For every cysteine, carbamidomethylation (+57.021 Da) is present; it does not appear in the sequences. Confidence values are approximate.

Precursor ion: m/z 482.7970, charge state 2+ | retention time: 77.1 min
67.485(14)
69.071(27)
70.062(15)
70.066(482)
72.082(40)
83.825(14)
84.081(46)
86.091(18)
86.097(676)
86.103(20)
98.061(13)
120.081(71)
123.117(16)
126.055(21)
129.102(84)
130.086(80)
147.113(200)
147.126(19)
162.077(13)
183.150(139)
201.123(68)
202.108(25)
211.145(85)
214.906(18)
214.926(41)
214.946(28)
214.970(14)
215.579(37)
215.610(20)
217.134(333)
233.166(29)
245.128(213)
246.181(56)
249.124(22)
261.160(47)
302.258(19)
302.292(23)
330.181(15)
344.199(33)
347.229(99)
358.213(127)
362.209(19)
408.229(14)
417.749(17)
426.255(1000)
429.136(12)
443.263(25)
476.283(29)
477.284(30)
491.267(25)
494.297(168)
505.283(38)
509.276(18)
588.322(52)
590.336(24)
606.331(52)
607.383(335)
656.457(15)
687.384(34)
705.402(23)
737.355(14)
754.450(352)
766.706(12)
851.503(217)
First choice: IPFLFTVK, 99%
Modifications: none
Molecular formula: C50H77N9O10
Calculated mass: 963.5793 Da
Mass error: +0.1 ppm
Intensity explained: 88%
Bond coverage: 7 of 7
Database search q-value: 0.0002
From protein: Manganese stabilising protein (PsbO, D8LG03)
Position in protein: 192-199
Taxon: Ectocarpus siliculosus
Observed mass: 963.579 Da
Order taken from the database: none
Explained peaks: 426.255 y7++; 86.097 L/I immonium; 70.066 P immonium; 754.450 y6; 607.383 y5; 217.134 internal PF-CO; 851.503 y7; 245.128 internal PF; 147.113 y1; 494.297 y4; 183.150 a2; 358.213 b3; 347.229 y3; 211.145 b2; 129.102 y1-H2O; 130.086 y1-NH3; 120.081 F immonium; 201.123 internal TV; 246.181 y2; 606.331 internal PFLFT; 261.160 internal FL; 84.081 K-NH3 immonium; 72.082 V immonium; 505.283 internal PFLF; 344.199 internal LFT-H2O; 476.283 y4-H2O; 233.166 internal FL-CO; 705.402 internal PFLFTV; 249.124 internal FT; 362.209 internal LFT; 509.276 internal FLFT; 408.229 internal FLF

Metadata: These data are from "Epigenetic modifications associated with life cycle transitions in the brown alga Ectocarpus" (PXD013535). Sample species: Ectocarpus siliculosus. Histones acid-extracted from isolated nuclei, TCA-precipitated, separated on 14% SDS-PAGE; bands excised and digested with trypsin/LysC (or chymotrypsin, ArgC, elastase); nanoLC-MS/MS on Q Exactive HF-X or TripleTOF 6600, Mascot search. The sample: strain: Ec32; material: histones from isolated nuclei; extract: acid-extracted histones, SDS-PAGE gel band, protease digest. Digestion of the proteins employed trypsin. Instrument: Q Exactive HF-X (fragmentation by HCD).